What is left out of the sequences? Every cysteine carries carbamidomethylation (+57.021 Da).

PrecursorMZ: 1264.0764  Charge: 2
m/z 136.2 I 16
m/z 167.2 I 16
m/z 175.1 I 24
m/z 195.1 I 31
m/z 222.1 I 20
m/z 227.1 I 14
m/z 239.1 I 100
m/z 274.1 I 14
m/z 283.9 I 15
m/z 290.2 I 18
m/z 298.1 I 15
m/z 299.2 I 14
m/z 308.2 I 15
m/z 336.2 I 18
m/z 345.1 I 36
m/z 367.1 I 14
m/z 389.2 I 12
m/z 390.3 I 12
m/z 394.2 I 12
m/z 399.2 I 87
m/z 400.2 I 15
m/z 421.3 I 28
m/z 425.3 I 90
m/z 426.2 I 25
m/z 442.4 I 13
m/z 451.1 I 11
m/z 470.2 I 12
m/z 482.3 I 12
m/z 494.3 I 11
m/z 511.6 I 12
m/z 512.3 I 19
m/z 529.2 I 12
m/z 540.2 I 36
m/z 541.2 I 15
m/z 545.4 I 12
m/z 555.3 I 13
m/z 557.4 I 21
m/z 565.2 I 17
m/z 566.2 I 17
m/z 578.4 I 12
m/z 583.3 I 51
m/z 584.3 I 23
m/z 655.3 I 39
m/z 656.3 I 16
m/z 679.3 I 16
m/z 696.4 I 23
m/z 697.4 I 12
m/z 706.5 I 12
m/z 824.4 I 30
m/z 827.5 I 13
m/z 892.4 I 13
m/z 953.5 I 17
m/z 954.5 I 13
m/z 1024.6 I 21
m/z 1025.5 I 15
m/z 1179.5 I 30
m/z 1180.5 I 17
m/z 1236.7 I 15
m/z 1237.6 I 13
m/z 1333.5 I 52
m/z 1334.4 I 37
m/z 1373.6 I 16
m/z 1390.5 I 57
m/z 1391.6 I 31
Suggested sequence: THCLALQEALGPGPGPTGDDDYSR
Estimated probability: 0.99
Next best: none close
Chemical formula: C106H163N31O39S
Theoretical neutral mass: 2526.1445 Da
Precursor mass error: -2.5 ppm
Explained intensity: 66%
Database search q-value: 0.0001
From protein: Probable thioesterase PNKD (PNKD, Q8N490)
Precursor neutral mass: 2526.138 Da
Order taken from the database: T1-H2, P14-D19, Y22-S23
Explained peaks: b2 239.1 | y3 425.3 | b3 399.2 | y14 1390.5 | y13 1333.5 | b5 583.3 | y5 655.3 | y13 M+1 1334.4 | y4 540.2 | y14 M+1 1391.6 | y11 1179.5 | b7 824.4 | y3 M+1 426.2 | y1 175.1 | b6 696.4 | b5 M+1 584.3 | b9 1024.6 | b4 512.3 | b8 953.5 | b5-H2O 565.2 | y11 M+1 1180.5 | Imm-Y 136.2 | y5 M+1 656.3 | y14-NH3 1373.6 | y12 1236.7 | b3 M+1 400.2 | y4 M+1 541.2 | a5 555.3 | b8 M+1 954.5 | y12 M+1 1237.6 | b6 M+1 697.4 | b4-H2O 494.3

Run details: The sample originates from Homo sapiens. Cells lysed in T-PER with sonication, FASP trypsin digestion, high-pH reversed-phase tip fractionation into six fractions; nanoLC C18 80-min gradient on Orbitrap Fusion Lumos, DDA with HCD and ion-trap MS2. Sample details: run type: fraction series; strain: HCCLM3; material: cultured cells; health: hepatocellular carcinoma; medium: DMEM with 10% fetal bovine serum; extract: whole-cell lysate tryptic peptides, high-pH reversed-phase fractionated; fraction: 3. The digesting enzyme was trypsin. The method of fragmentation was HCD. MS2 resolution: low (0.5 m/z tolerance).